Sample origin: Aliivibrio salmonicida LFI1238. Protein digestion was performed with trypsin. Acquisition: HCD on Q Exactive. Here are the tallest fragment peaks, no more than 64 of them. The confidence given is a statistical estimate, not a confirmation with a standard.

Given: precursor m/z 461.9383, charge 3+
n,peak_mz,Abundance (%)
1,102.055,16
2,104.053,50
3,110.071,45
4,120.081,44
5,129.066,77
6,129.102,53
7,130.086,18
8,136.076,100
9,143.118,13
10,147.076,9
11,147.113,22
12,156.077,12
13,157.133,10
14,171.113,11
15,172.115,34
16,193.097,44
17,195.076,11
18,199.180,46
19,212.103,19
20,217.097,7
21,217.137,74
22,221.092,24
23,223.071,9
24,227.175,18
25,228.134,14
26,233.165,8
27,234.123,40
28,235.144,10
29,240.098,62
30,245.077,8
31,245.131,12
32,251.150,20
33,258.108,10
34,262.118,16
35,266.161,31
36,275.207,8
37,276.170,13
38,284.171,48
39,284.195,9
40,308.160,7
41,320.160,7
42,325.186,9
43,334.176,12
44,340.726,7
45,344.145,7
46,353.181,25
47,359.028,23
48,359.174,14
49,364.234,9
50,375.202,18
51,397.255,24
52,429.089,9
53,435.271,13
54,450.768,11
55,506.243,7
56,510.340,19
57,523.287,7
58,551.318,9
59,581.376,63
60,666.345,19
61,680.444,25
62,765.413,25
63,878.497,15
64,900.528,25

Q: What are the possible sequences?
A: EQLLGYVALLHK (99%)

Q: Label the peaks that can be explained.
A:
147.113  y1 +K
284.171  y2 +H
397.255  y3 +L
510.340  y4 +L
581.376  y5 +A
680.444  y6 +V
340.726  y6++
900.528  y8 +GY
450.768  y8++
258.108  b2 +EQ
129.102  y1-H2O
130.086  y1-NH3
266.161  y2-H2O
240.098  b2-H2O
353.181  b3-H2O
523.287  b5-H2O
102.055  a1
284.195  int. LLG
320.160  int. GYV
334.176  int. LGY
364.234  int. LLH
435.271  int. ALLH
110.071  imm H
136.076  imm Y
Apparently also in the isolation window: MINFLVDEFKK/3 at m/z 461.92, with b2 245.131, y2 275.207, b3 359.174, b4 506.243, y4 551.318, y5 666.345, y6 765.413, y7 878.497